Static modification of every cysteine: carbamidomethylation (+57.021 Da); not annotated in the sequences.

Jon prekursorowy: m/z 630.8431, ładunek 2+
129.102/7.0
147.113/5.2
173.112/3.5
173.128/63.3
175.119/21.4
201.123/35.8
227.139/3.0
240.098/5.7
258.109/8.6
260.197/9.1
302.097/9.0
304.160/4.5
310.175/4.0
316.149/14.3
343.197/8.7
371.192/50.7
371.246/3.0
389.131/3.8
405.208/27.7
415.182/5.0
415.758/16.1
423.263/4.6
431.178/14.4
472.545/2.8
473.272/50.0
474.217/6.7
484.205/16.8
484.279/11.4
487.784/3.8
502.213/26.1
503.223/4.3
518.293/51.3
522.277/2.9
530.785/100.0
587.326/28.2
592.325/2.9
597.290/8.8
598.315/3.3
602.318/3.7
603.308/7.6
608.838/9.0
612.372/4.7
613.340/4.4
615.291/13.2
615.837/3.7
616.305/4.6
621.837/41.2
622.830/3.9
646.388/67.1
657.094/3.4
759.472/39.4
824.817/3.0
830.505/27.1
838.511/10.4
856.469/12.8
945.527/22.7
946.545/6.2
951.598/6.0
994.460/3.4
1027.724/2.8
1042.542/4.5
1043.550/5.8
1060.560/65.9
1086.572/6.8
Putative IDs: {"SLDDALKLTER": "99%"}
Modified residues: none | Calculated monoisotopic mass: 1259.6721 Da | Cleavages seen: 10 of 10 | Order taken from the database: none
Assigned peaks: a2 at 173.128, y1 at 175.119, b2 at 201.123, internal-DDA at 302.097, y2 at 304.160, b3 at 316.149, y3 at 405.208, internal-LDDA at 415.182, y7^2 at 415.758, b4 at 431.178, y8^2 at 473.272, a5 at 474.217, b5-18 at 484.205, b5 at 502.213, y4 at 518.293, y9-17^2 at 522.277, y9^2 at 530.785, y10^2 at 587.326, b6-18 at 597.290, b6 at 615.291, precursor-18^2 at 621.837, y5 at 646.388, y6 at 759.472, y7 at 830.505, b8 at 856.469, y8 at 945.527, y9-18 at 1042.542, y9-18+i at 1043.550, y9 at 1060.560, b10 at 1086.572

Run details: Which fragmentation method? HCD. Sample: chemically synthesised peptides.